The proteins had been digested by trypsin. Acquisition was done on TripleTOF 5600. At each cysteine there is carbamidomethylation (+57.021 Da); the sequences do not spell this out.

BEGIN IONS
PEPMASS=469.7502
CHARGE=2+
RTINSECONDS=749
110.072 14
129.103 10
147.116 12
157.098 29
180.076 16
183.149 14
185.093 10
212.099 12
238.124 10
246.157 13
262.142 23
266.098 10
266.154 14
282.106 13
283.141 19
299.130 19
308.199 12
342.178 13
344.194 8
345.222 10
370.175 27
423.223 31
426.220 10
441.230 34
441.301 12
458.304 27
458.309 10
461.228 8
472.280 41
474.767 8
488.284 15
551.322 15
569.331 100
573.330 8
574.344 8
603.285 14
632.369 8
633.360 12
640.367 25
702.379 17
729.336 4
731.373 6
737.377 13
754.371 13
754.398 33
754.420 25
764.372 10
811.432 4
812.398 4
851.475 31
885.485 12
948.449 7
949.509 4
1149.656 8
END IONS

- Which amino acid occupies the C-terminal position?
  Lysine, K.

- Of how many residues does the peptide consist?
  9 amino acid residues.

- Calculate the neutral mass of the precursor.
  Result 937.486 Da; calc: (m/z − 1.00728) × 2.

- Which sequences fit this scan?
  1. SPNAPPIDK [99%]

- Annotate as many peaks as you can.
  y1 at 147.12, y2 at 262.14, y4 at 472.28, y5 at 569.33, y6 at 640.37, y7 at 754.42, y8 at 851.48, b2 at 185.09, b3 at 299.13, b4 at 370.18, y1-H2O at 129.10, y5-H2O at 551.32, y7-NH3 at 737.38, b3-NH3 at 282.11, a2 at 157.10, a4 at 342.18, prec-NH3++ at 461.23, APP internal at 266.15, PNA internal at 283.14, PPI internal at 308.20, PPID internal at 423.22

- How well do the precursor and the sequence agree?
  The error is -1.1 ppm relative to the theoretical m/z of 469.7507.

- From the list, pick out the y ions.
  y1, y2, y4, y5, y6, y7 and y8.